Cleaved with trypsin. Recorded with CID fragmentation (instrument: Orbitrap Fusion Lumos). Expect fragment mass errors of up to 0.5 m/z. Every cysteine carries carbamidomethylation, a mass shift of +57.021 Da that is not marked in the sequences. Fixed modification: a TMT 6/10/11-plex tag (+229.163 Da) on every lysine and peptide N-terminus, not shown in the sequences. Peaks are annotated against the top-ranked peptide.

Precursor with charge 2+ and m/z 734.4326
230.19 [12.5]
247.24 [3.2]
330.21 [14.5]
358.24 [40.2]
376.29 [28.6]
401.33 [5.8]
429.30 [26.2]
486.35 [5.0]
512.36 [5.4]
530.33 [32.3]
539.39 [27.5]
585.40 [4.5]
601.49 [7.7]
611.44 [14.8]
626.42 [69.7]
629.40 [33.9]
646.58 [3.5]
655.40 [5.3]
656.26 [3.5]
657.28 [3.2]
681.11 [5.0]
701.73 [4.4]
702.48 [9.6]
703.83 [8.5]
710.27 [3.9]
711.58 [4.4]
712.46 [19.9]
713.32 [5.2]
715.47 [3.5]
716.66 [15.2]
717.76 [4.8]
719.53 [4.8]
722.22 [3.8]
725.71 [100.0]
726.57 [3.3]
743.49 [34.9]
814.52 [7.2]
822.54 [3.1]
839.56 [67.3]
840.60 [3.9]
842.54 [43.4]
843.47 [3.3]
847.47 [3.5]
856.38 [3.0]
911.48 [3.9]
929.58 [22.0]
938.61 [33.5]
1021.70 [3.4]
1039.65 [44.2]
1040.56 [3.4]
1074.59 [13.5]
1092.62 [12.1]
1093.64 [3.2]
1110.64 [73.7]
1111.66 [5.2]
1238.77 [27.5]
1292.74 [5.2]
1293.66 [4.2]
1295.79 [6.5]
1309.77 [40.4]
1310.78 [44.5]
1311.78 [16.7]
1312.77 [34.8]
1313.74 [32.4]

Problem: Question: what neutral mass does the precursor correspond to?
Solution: From (m/z − 1.00728) × 2 we get 1466.851 Da.

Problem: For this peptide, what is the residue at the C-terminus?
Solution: K = lysine.

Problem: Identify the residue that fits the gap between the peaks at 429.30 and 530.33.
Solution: The two peaks differ by 101.03; this matches threonine (T), residue mass 101.05.

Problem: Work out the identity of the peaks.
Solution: {"y1 +K": 376.29, "y2 +Y": 539.39, "y3 +S": 626.42, "y5 +NV": 839.56, "y6 +V": 938.61, "y7 +T": 1039.65, "y8 +A": 1110.64, "b1 +Q": 358.24, "b2 +A": 429.30, "b3 +T": 530.33, "b4 +V": 629.40, "b5 +N": 743.49, "b6 +V": 842.54, "b7 +S": 929.58, "b8 +Y": 1092.62, "y5-NH3": 822.54, "y7-H2O": 1021.70, "b3-H2O": 512.36, "b4-H2O": 611.44, "b7-H2O": 911.48, "b8-H2O": 1074.59, "a1": 330.21, "a2": 401.33, "a4": 601.49, "a5": 715.47, "a6": 814.52, "parent-H2O^2": 725.71, "y5 iso1": 840.60, "b6 iso1": 843.47, "y7 iso1": 1040.56, "y8 iso1": 1111.66}

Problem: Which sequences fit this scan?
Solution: QATVNVSYK [99%]

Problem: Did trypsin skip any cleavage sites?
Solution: None.

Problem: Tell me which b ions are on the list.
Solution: b1, b2, b3, b4, b5, b6, b7 and b8.